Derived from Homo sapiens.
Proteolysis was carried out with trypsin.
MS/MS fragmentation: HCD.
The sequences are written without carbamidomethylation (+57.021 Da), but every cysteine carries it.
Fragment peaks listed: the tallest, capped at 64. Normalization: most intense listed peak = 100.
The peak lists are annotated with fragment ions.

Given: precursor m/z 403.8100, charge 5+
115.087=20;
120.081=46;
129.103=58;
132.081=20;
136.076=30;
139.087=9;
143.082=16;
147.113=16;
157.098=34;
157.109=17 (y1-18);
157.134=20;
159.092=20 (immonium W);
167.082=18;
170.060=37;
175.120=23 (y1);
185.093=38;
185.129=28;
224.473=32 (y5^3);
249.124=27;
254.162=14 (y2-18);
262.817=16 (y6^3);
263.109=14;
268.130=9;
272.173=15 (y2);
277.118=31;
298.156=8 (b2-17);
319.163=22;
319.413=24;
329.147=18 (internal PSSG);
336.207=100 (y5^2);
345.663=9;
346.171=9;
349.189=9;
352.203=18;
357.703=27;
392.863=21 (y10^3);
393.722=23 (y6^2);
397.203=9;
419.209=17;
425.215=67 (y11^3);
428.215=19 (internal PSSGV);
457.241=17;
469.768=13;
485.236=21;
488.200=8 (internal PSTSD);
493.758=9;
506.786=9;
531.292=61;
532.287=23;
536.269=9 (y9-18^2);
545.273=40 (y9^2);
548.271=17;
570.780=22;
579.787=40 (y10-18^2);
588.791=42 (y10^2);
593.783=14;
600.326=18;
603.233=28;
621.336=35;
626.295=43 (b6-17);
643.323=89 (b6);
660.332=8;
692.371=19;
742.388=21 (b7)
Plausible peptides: {"WKPSSGVPSTSDDSRRPR": "strong"}
Error: +7.7 ppm
Share of listed intensity explained: 43%
Cleavages seen: 8 of 17
Taxon: Homo sapiens